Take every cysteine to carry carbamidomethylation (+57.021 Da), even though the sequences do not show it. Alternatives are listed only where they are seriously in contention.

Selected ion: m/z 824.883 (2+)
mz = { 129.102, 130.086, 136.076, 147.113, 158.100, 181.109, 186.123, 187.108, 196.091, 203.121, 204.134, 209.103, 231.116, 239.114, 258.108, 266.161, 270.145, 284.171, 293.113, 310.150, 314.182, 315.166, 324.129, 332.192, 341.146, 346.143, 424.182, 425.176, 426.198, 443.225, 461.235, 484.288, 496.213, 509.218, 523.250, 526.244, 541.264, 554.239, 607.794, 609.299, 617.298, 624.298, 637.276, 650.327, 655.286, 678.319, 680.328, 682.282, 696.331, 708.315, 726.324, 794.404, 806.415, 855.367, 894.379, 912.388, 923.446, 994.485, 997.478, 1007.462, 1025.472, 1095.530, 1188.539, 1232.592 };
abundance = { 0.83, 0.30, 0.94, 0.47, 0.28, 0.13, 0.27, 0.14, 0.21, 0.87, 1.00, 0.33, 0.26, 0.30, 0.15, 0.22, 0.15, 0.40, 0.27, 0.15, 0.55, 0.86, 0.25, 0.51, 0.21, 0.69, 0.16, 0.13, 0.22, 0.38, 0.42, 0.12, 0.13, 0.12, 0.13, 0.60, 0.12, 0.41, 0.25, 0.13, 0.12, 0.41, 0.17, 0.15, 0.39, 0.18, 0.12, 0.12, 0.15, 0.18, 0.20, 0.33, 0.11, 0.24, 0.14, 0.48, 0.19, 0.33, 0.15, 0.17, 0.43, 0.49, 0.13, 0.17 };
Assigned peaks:
y1 +K	147.113
y2 +G	204.134
y3 +Q	332.192
y4 +E	461.235
y5 +Y	624.298
y7 +GL	794.404
y8 +E	923.446
y9 +A	994.485
y10 +T	1095.530
y11 +H	1232.592
b2 +MV	231.116
b3 +D	346.143
b5 +AH	554.239
b6 +T	655.286
b7 +A	726.324
b8 +E	855.367
b9 +G	912.388
b10 +L	1025.472
b11 +Y	1188.539
y1-H2O	129.102
y1-NH3	130.086
y2-H2O	186.123
y2-NH3	187.108
y3-H2O	314.182
y3-NH3	315.166
y4-H2O	443.225
y11-H2O^2	607.794
b6-H2O	637.276
b7-H2O	708.315
b9-H2O	894.379
b10-H2O	1007.462
a2	203.121
a5	526.244
a10	997.478
internal AH-CO	181.109
internal AH	209.103
internal HT	239.114
internal EQ	258.108
internal YE	293.113
internal AHT	310.150
internal DAH	324.129
internal DAHT	425.176
Y immonium	136.076
Putative peptide: MVDAHTAEGLYEQGK
Estimated probability: 99%
Mods: none | Calculated monoisotopic mass: 1647.7563 Da | Organism: Treponema denticola | Neutral mass: 1647.751 Da | Residues the ladder does not order: M1-V2

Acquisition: Sample origin: Treponema denticola ATCC 35405. Recorded for this sample: strain: ATCC 35405. The protease here was trypsin. Instrument | Q Exactive.